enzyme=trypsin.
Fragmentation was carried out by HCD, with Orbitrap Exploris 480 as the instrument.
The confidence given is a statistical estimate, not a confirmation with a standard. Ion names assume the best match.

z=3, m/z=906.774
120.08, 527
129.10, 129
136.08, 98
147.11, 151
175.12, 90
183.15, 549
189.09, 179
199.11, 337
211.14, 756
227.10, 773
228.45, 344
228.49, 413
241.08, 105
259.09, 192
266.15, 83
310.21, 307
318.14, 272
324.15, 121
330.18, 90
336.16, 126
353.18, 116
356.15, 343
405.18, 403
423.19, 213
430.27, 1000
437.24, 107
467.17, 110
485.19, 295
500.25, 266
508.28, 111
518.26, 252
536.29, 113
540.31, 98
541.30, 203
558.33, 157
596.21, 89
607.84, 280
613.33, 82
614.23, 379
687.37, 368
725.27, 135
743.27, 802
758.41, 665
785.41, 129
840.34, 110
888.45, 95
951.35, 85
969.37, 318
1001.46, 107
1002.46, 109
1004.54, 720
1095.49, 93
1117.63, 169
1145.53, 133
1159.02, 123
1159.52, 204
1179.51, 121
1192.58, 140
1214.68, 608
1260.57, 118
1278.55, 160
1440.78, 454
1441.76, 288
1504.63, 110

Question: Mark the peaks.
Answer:
y1 +K 147.11
y4 +PSV 430.27
y5 +Q 558.33
y6 +E 687.37
y7 +A 758.41
y9 +VF 1004.54
y10 +L 1117.63
y11 +P 1214.68
y11 2+ 607.84
y13 +PE 1440.78
y14 2+ +E 785.41
b2 +ST 189.09
b3 +F 336.16
b4 +S 423.19
b11 1278.55
b13 +PE 1504.63
y1-H2O 129.10
y5-H2O 540.31
y5-NH3 541.30
y8-NH3 888.45
b3-H2O 318.14
b4-H2O 405.18
b5-H2O 518.26
LP-CO internal 183.15
PE-CO internal 199.11
LP internal 211.14
PE internal 227.10
EE-H2O internal 241.08
EE internal 259.09
PLV internal 310.21
PEP internal 324.15
PEE internal 356.15
PEPL internal 437.24
PEEE internal 485.19
PEEEE internal 614.23
PEEEEE internal 743.27
immonium F 120.08

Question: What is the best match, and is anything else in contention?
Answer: STFSLPEEEEEPEPLVFAEQPSVK
Reliability: secure

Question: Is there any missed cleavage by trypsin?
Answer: Missed sites: 0.

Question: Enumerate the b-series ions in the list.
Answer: b2, b3, b4, b11 and b13.

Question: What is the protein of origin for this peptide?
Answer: E3 ubiquitin-protein ligase TRAF7 (TRAF7, Q6Q0C0), residues 105 to 128.